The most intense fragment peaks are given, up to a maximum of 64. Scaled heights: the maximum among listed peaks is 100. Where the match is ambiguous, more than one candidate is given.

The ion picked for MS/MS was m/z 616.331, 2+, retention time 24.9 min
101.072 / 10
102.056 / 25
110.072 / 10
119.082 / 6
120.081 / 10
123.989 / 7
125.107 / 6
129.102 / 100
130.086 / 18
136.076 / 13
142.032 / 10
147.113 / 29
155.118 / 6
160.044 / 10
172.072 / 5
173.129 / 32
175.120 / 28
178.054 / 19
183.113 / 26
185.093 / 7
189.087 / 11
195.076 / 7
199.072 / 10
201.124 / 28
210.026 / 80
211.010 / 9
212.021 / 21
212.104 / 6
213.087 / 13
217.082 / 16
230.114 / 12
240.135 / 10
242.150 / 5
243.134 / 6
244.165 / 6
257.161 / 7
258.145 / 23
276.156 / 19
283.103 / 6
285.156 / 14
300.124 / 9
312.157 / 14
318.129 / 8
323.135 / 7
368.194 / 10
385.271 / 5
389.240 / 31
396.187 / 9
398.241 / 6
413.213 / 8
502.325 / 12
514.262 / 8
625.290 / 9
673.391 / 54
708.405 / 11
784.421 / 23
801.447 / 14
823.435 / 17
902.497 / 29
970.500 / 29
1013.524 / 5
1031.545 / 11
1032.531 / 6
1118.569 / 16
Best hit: LSETQGNILEK - 99%
PTMs: none
Theoretical neutral mass: 1230.6456 Da
Explained intensity: 53%
Protein's organism: Homo sapiens
Residues whose order the peaks leave open: G6-N7
Peak annotations:
- 101.072: immonium Q
- 102.056: immonium E
- 129.102: y1-18
- 130.086: y1-17
- 147.113: y1
- 173.129: a2
- 183.113: b2-18
- 201.124: b2
- 258.145: y2-18
- 276.156: y2
- 285.156: internal GNI
- 312.157: b3-18
- 318.129: internal SET
- 389.240: y3
- 398.241: internal GNIL
- 413.213: internal QGNI
- 502.325: y4
- 673.391: y6
- 784.421: y7-17
- 801.447: y7
- 902.497: y8
- 1013.524: y9-18
- 1031.545: y9
- 1118.569: y10

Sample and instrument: Source organism: Homo sapiens. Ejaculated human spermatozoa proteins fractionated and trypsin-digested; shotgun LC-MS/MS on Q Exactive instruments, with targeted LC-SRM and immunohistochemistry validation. Sample details: material: ejaculated spermatozoa. The protease used was trypsin. Peptide fragmentation: HCD.